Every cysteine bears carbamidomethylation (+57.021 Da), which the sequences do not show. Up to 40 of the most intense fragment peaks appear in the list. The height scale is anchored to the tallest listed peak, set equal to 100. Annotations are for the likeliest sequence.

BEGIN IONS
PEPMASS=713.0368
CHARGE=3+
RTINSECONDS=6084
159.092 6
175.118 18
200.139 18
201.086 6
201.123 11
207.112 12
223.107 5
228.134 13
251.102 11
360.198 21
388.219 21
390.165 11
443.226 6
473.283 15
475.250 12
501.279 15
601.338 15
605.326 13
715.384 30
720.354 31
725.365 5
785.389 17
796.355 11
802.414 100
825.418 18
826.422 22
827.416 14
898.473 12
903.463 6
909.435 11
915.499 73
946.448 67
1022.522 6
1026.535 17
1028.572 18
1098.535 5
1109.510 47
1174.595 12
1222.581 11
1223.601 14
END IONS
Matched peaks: 175.118: y1 +R | 360.198: y3 +AN | 473.283: y4 +I | 601.338: y5 +Q | 715.384: y6 +N | 802.414: y7 +S | 915.499: y8 +L | 1028.572: y9 +I | 201.086: b2 +AE | 605.326: b5 +IKY | 720.354: b6 +D | 946.448: b8 +PE | 1109.510: b9 +Y | 785.389: y7-NH3 | 898.473: y8-NH3 | 903.463: y15-H2O 2+ | 201.123: internal-LS | 390.165: internal-PEY | 443.226: internal-LSNQ
Rank 1: AEIKYDPEYILSNQIANR - very strong, 99%
Molecular formula: C95H149N25O31
Mass error: +1.6 ppm
Intensity explained: 67%
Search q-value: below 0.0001
Observed mass: 2136.089 Da

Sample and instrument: The sample derives from Mytilus edulis. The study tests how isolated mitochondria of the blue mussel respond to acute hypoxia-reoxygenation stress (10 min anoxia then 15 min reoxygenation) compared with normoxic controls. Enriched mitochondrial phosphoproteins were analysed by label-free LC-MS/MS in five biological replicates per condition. Sample conditions: material: digestive gland mitochondria; extract: phosphoprotein enrichment; treatment: hypoxia-reoxygenation (10 min anoxia, 15 min reoxygenation). Cleavage enzyme: trypsin. Data were collected on Q Exactive.